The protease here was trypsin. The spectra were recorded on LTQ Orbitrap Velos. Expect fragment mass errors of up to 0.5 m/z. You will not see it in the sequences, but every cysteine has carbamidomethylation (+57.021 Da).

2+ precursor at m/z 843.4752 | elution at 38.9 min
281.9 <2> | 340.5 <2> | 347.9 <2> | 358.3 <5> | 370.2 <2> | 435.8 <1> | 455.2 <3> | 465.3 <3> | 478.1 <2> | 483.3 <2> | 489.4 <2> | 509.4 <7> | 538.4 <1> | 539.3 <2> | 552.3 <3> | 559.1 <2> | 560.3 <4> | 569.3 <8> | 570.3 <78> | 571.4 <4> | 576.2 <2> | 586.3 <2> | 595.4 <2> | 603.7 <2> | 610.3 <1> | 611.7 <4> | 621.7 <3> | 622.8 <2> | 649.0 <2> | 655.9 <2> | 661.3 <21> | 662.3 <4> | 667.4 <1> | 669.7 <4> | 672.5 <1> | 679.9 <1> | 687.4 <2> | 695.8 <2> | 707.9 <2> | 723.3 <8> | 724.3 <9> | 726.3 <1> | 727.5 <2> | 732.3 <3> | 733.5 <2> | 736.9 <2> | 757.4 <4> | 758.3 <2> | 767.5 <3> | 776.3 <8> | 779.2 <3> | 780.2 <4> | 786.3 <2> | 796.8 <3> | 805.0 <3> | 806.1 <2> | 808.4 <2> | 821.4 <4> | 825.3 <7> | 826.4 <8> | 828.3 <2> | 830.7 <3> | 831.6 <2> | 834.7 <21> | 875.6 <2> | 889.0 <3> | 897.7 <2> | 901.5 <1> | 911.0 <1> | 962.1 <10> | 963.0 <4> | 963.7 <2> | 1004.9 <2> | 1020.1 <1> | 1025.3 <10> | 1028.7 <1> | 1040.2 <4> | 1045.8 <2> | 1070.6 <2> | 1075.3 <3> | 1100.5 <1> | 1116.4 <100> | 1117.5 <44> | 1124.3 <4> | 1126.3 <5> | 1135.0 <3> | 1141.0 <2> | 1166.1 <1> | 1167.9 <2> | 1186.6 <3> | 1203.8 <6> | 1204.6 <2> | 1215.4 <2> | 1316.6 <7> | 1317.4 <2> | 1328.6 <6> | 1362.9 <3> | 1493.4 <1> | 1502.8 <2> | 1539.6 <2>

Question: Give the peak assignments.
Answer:
b(3): 370.2
a(4): 455.2
b(4)-H2O: 465.3
y(5): 560.3
y(6): 661.3
y(6) isotope: 662.3
b(6): 724.3
y(7): 776.3
y(8): 962.1
y(8) isotope: 963.0
b(8): 1025.3
y(9): 1075.3
y(11): 1316.6
y(11) isotope: 1317.4

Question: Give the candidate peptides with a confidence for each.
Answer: KIKLQIWDTAGQER
Confidence: secure
Alternatives: none

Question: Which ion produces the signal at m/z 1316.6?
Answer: Peak m/z 1316.6 -> y(11): the last 11 residues (LQIWDTAGQER), charge 1+.

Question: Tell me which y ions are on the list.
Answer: y5, y6, y7, y8, y9 and y11.